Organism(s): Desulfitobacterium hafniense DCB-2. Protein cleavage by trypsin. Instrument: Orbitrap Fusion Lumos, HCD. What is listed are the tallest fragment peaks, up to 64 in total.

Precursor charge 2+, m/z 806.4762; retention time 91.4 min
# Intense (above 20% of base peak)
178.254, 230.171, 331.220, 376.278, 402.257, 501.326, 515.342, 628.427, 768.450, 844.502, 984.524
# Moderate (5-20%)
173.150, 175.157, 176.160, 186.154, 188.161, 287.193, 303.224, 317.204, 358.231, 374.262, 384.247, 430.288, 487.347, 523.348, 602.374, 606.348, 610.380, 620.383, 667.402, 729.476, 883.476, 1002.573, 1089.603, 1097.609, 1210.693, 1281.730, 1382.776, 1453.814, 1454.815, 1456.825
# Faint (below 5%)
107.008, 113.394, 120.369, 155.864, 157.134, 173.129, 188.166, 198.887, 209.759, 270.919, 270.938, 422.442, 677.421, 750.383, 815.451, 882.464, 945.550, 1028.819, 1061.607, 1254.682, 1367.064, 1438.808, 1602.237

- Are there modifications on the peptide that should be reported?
  Yes, report a TMT 6/10/11-plex tag on the N-terminus and a TMT 6/10/11-plex tag on K11.

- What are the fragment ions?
  cleaved tag (230.171); a1 (303.224); b1 (331.220); a2 (374.262); y1 (376.278); b2-H2O (384.247); b2 (402.257); a3 (487.347); b3 (515.342); y2 (523.348); y3 (610.380); b4 (628.427); y4 (667.402); b5 (729.476); y5 (768.450); b6 (844.502); y6 (883.476); b7 (945.550); y7 (984.524); b8 (1002.573); a9 (1061.607); b9 (1089.603); y8 (1097.609); y9 (1210.693); y10 (1281.730)

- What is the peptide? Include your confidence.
  1. [+229.1629]-TALLTDTGSFK[+229.1629] - 0.99

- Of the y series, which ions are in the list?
  y1, y2, y3, y4, y5, y6, y7, y8, y9 and y10.

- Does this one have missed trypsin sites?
  Missed cleavages: none.

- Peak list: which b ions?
  b1, b2, b3, b4, b5, b6, b7, b8 and b9.

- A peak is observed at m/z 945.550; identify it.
  mz=945.550; ion=b7; description=the first 7 residues (TALLTDT), charge 1+